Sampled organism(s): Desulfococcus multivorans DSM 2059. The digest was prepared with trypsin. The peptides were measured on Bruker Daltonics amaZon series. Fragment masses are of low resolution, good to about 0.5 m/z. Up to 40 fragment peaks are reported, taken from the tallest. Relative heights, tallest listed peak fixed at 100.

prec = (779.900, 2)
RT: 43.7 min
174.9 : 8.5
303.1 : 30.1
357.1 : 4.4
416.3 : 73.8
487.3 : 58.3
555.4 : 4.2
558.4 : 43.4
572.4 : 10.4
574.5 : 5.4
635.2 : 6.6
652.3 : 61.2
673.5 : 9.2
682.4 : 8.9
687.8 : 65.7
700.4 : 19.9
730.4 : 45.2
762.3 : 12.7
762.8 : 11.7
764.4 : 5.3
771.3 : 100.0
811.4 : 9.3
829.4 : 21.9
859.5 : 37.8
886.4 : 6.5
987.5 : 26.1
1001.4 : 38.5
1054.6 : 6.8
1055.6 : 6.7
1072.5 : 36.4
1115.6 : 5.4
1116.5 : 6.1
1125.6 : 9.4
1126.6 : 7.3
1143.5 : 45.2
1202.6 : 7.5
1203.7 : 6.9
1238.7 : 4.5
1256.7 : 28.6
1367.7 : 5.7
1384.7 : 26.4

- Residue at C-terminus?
  R (arginine).

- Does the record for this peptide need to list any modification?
  No reportable modification.

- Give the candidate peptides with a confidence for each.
  IAATSQQEGDAALQR [0.99]

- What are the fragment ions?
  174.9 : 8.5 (?)
303.1 : 30.1 (y2)
357.1 : 4.4 (?)
416.3 : 73.8 (y3)
487.3 : 58.3 (y4)
555.4 : 4.2 (b6-NH3)
558.4 : 43.4 (y5)
572.4 : 10.4 (b6)
574.5 : 5.4 (?)
635.2 : 6.6 (?)
652.3 : 61.2 (y12++)
673.5 : 9.2 (y6)
682.4 : 8.9 (b7-H2O)
687.8 : 65.7 (y13++)
700.4 : 19.9 (b7)
730.4 : 45.2 (y7)
762.3 : 12.7 (?)
762.8 : 11.7 (?)
764.4 : 5.3 (?)
771.3 : 100.0 (precursor-H2O++)
811.4 : 9.3 (b8-H2O)
829.4 : 21.9 (b8)
859.5 : 37.8 (y8)
886.4 : 6.5 (b9)
987.5 : 26.1 (y9)
1001.4 : 38.5 (b10)
1054.6 : 6.8 (b11-H2O)
1055.6 : 6.7 (?)
1072.5 : 36.4 (b11)
1115.6 : 5.4 (?)
1116.5 : 6.1 (?)
1125.6 : 9.4 (b12-H2O)
1126.6 : 7.3 (?)
1143.5 : 45.2 (b12)
1202.6 : 7.5 (y11)
1203.7 : 6.9 (y11 iso1)
1238.7 : 4.5 (b13-H2O)
1256.7 : 28.6 (b13)
1367.7 : 5.7 (b14-NH3)
1384.7 : 26.4 (b14)

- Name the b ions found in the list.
  b6, b7, b8, b9, b10, b11, b12, b13 and b14.

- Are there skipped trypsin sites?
  None were missed.

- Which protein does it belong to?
  Polyribonucleotide nucleotidyltransferase (pnp, S7UYB7), residues 595 to 609.